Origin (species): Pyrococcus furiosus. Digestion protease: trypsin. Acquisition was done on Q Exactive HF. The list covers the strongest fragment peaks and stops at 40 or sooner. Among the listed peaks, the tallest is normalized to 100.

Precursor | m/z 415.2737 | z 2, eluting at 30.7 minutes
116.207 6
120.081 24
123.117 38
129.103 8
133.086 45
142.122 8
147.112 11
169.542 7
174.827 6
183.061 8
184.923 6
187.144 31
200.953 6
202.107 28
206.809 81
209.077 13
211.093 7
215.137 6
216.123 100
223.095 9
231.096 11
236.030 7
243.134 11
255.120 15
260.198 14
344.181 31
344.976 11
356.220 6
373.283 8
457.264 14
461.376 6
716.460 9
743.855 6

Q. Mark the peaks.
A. y1 (147.112), y2 (260.198), y3 (373.283), y6 (716.460), b2 (215.137), b3 (344.181), b4 (457.264), y1-H2O (129.103), a2 (187.144), int. EIL (356.220)

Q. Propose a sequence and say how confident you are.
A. ITEILIK (99%)

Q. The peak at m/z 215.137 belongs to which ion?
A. The signal at m/z 215.137 corresponds to b2, namely the first 2 residues (IT), charge 1+.

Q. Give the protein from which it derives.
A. Cysteine synthase (PF1858, Q8TZW7), residues 74 to 80.

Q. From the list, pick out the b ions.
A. b2, b3 and b4.